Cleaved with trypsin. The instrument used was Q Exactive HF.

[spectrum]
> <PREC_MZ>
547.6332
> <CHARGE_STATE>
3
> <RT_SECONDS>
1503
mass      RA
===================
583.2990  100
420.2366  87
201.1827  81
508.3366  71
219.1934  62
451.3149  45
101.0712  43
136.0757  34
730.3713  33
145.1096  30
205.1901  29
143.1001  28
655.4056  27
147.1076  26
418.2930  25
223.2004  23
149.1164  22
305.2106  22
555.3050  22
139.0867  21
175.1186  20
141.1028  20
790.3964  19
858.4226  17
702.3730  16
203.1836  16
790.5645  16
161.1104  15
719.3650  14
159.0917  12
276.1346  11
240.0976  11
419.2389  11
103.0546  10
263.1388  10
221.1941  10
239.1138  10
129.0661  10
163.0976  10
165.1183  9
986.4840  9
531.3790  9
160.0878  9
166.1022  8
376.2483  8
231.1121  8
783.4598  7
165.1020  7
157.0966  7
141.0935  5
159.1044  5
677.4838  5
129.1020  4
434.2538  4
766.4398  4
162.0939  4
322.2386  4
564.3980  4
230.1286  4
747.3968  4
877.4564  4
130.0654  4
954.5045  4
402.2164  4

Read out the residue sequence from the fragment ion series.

A neutral mass of 1639.878 Da follows from the precursor at m/z 547.6332 with charge 3+.

y ladder, starting at 19.018 for water plus a proton, read from the C-terminus:
y1 451.3149: +432.2971 = K(+304.21)
y2 508.3366: +57.0217 = G
y3 655.4056: +147.0690 = F
y4 783.4598: +128.0542 = Q
Subtracting the last y ion from MH+: 857.43 = a stretch that the mass alone does not identify

Here is the b series, read from the N-terminus and starting from a proton (1.007):
b1 420.2366: +419.2293 = D with the terminal +304.21
b2 583.2990: +163.0624 = Y
b3 730.3713: +147.0723 = F
b4 858.4226: +128.0513 = Q
b5 986.4840: +128.0614 = Q
Last b ion to MH+ minus water: 636.39 = a stretch that the mass alone does not identify

The spectrum is assigned to (+304.21)-DYFQQFGK(+304.21), calculated mass 1639.882 Da.

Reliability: near certain, 99%
Ion assignments:
583.2990,b2
420.2366,b1
508.3366,y2
451.3149,y1
101.0712,immonium Q
136.0757,immonium Y
730.3713,b3
655.4056,y3
305.2106,tag ion
555.3050,a2
858.4226,b4
702.3730,a3
986.4840,b5
783.4598,y4
766.4398,y4-NH3